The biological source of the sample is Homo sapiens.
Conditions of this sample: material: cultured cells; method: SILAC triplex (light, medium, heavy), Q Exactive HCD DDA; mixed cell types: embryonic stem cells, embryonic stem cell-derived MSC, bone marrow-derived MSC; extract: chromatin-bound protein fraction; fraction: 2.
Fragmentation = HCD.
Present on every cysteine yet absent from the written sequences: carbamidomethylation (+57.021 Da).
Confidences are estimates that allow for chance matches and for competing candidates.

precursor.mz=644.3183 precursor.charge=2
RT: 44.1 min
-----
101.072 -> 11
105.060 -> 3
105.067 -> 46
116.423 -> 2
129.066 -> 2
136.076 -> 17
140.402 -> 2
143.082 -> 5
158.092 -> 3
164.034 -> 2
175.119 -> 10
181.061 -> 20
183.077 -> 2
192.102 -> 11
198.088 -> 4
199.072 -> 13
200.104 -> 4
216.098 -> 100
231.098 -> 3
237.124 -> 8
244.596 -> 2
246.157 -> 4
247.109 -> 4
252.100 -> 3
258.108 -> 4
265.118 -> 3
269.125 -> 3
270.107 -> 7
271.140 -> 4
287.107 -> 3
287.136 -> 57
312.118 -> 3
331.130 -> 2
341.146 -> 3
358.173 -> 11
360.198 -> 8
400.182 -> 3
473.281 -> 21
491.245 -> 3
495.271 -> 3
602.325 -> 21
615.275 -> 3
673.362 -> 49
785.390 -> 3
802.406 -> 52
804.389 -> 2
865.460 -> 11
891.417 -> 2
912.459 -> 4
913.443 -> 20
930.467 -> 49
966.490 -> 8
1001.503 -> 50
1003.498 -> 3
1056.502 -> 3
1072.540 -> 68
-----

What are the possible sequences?
1) SQAAQEAEINAR - 99%

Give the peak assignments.
101.072 (immonium Q), 143.082 (internal AA), 158.092 (y1-NH3), 175.119 (y1), 198.088 (b2-H2O), 199.072 (b2-NH3), 200.104 (internal QA), 216.098 (b2), 246.157 (y2), 258.108 (internal QE), 269.125 (b3-H2O), 270.107 (b3-NH3), 271.140 (internal QAA), 287.136 (b3), 341.146 (b4-NH3), 358.173 (b4), 360.198 (y3), 400.182 (internal AAQE), 473.281 (y4), 602.325 (y5), 615.275 (b6), 673.362 (y6), 802.406 (y7), 912.459 (y8-H2O), 913.443 (y8-NH3), 930.467 (y8), 1001.503 (y9), 1072.540 (y10)

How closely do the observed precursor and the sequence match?
Error +0.4 ppm vs. calculated m/z 644.3180.

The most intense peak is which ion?
The annotation at m/z 216.098 is b2, which stands for the first 2 residues (SQ), charge 1+.